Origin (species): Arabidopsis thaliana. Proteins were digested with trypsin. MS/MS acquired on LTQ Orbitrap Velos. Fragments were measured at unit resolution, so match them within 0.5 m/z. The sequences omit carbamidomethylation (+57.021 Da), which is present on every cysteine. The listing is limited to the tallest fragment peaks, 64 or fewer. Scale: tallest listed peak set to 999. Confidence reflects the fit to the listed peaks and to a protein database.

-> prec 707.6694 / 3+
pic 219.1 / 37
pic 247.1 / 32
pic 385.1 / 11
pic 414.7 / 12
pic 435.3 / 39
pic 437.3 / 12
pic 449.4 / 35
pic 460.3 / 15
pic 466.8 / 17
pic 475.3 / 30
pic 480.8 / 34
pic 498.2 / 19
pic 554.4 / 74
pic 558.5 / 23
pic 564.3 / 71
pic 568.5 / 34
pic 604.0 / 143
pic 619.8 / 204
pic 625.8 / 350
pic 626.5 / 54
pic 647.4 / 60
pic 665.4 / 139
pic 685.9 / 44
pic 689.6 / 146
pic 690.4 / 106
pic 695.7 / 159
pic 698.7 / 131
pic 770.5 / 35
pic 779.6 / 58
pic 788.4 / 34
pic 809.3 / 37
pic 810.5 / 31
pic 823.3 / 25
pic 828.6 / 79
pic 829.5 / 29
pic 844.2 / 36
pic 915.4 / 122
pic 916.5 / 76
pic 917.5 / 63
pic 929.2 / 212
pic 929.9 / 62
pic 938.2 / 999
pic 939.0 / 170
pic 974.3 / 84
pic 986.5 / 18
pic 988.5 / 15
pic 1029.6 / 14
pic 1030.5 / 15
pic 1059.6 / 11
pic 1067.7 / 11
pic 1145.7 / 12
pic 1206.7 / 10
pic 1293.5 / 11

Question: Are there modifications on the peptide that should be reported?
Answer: No.

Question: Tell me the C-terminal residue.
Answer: That is arginine (R).

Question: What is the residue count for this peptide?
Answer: It contains 17 residues.

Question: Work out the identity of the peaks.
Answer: 435.3 = y3+ | 564.3 = y4+ | 665.4 = y5+ | 828.6 = y6+ | 915.4 = y7+ | 986.5 = y8+ | 689.6 = y11++ | 938.2 = y15++ | 625.8 = y15+++ | 247.1 = b2+ | 988.5 = b8+ | 568.5 = b9++ | 604.0 = b10++ | 1293.5 = b11+ | 779.6 = b13++ | 974.3 = b16++ | 929.2 = y15-H2O++ | 619.8 = y15-H2O+++ | 219.1 = a2+ | 829.5 = y6+ M+1 | 916.5 = y7+ M+1

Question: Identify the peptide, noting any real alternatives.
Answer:
* FVPDREEDFASYTEFLR (almost certain, 99%)

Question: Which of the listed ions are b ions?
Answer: b2, b8, b9, b10, b11, b13 and b16.

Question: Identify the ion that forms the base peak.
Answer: That peak, m/z 938.2, is y15++: the last 15 residues (PDREEDFASYTEFLR), charge 2+.

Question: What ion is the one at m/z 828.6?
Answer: What appears at m/z 828.6 is y6+, namely the last 6 residues (YTEFLR), charge 1+.